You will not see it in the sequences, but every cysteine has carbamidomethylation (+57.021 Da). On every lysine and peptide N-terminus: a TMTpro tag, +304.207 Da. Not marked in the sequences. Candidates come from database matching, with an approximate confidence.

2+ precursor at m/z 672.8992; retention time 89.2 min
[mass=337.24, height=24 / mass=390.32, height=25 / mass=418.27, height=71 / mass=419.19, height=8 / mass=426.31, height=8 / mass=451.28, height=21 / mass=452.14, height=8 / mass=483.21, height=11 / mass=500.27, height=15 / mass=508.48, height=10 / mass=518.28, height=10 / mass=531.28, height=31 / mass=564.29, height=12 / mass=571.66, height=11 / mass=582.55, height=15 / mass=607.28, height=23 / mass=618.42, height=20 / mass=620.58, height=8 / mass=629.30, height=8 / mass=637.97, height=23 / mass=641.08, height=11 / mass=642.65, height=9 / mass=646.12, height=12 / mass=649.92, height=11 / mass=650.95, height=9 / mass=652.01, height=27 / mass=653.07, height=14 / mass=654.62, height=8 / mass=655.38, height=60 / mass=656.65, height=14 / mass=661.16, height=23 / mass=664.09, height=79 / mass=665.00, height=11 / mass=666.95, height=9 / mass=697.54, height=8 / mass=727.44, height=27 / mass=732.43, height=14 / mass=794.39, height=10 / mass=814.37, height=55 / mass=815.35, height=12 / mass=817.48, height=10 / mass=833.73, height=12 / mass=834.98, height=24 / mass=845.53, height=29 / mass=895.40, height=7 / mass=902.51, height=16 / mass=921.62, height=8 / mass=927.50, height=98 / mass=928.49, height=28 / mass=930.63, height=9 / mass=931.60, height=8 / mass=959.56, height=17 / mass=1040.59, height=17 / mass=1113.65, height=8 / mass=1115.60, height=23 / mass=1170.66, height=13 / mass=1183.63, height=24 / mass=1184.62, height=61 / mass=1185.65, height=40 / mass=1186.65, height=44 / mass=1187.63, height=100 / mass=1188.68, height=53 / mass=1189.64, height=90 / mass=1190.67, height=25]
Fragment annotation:
500.27,y(5)
727.44,y(8)
814.37,y(9)
927.50,y(10)
418.27,b(1)
531.28,b(2)
618.42,b(3)
732.43,b(5)
845.53,b(6)
902.51,b(7)
959.56,b(8)
1170.66,b(10)
483.21,y(5)-NH3
390.32,a(1)
817.48,a(6)
664.09,prec-H2O++
419.19,b(1) iso1
815.35,y(9) iso1
928.49,y(10) iso1
Interpretation: LLSGGLGGPNR (prob. 99%)
Molecular formula: C52[13C]7H102N16[15N]2O17; Theoretical neutral mass: 1343.7846 Da; Residues whose order the peaks leave open: P9-N10

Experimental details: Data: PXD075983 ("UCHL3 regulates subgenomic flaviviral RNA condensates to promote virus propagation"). The biological material was derived from Homo sapiens. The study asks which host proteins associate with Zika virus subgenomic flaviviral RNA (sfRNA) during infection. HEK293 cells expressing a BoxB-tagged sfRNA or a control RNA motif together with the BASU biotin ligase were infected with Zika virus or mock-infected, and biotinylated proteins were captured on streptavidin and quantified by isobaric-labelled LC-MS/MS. Experimental condition: strain: HEK293; material: streptavidin pulldown of cell lysate; extract: biotinylated proteins (BASU proximity labelling, streptavidin enrichment); mixed conditions: ZIKV sfRNA-BoxB or control RNA motif, Zika virus or mock infection. Proteins were cut into peptides with trypsin. The mass spectrometer used was Q Exactive HF, with CID as the fragmentation method. Low-resolution MS/MS; allow 0.5 m/z on fragment masses.